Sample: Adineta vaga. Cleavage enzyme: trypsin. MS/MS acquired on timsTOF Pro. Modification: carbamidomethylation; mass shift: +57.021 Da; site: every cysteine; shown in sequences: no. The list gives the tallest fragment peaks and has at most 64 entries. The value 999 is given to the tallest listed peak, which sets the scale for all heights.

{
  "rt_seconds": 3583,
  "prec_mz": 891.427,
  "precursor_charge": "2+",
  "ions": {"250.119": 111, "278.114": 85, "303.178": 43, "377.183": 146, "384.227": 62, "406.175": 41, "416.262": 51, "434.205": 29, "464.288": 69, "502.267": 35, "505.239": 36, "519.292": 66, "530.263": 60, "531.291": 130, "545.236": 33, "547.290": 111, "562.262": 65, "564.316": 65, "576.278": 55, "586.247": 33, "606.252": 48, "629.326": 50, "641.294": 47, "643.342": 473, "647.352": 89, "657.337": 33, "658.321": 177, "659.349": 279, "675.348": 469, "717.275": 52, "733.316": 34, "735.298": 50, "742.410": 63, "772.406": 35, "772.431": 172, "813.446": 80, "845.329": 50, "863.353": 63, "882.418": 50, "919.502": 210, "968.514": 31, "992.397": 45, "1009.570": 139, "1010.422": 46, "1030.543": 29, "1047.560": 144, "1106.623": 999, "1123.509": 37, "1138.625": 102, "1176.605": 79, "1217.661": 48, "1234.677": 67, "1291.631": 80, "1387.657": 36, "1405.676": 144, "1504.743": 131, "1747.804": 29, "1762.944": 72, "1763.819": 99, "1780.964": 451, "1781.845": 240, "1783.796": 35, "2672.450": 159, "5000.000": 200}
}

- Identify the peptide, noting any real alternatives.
  #1 NYVNDEQFVRDVQR [0.99]

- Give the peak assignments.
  {"250.119": "a2+", "278.114": "b2+", "303.178": "y2+", "377.183": "b3+", "606.252": "b5+", "717.275": "b6-H2O+", "735.298": "b6+", "772.431": "y6+", "845.329": "b7-H2O+", "863.353": "b7+", "882.418": "p-H2O++", "919.502": "y7+", "992.397": "b8-H2O+", "1010.422": "b8+", "1030.543": "y8-NH3+", "1047.560": "y8+", "1176.605": "y9+", "1291.631": "y10+", "1387.657": "y11-H2O+", "1405.676": "y11+", "1504.743": "y12+", "1781.845": "p+"}
Probable second peptide in the scan: VGINYQPPVAVPGGDVAK [z=2] - b4+ 384.227, b5+ 547.290, y7+ 643.342, b6+ 675.348, y8+ 742.410, y9+ 813.446, b9+ 968.514, y11+ 1009.570, y12+ 1106.623, b11+ 1138.625, y13+ 1234.677